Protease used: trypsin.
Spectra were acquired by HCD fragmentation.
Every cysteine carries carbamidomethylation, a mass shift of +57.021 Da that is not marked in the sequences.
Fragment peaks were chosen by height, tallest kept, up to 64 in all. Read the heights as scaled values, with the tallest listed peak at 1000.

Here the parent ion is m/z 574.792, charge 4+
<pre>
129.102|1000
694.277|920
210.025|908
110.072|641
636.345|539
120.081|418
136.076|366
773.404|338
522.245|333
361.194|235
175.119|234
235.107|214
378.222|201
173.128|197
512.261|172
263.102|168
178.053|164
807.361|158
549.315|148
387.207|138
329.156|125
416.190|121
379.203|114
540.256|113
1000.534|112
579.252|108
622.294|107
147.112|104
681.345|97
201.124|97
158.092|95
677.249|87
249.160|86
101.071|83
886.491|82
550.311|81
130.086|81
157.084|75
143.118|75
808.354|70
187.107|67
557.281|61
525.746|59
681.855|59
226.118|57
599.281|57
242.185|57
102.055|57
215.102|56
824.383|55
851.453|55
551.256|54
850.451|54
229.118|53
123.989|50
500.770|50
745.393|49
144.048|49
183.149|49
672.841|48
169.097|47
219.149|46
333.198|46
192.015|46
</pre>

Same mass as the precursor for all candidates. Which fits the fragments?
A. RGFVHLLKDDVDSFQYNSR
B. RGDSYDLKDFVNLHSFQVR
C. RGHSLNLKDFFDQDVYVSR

The answer is B, RGDSYDLKDFVNLHSFQVR. Matched b and y ion counts: 2 for A, 18 for B and 1 for C.

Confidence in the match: 0.99
Peak labels: 101.071 = imm(Q); 110.072 = imm(H); 120.081 = imm(F); 136.076 = imm(Y); 158.092 = y1-NH3; 175.119 = y1; 201.124 = int(DL-CO); 229.118 = int(DL); 235.107 = int(SF); 242.185 = int(LK); 263.102 = int(DF); 329.156 = b3; 387.207 = y6²⁺; 416.190 = b4; 500.770 = y8²⁺; 525.746 = b9²⁺; 549.315 = y4; 550.311 = y9²⁺; 551.256 = a5; 579.252 = b5; 599.281 = b10²⁺; 636.345 = y5; 672.841 = y11-NH3²⁺; 677.249 = b6-NH3; 681.345 = y11²⁺; 694.277 = b6; 745.393 = y12²⁺; 773.404 = y6; 807.361 = b7; 850.451 = y14-H2O²⁺; 886.491 = y7; 1000.534 = y8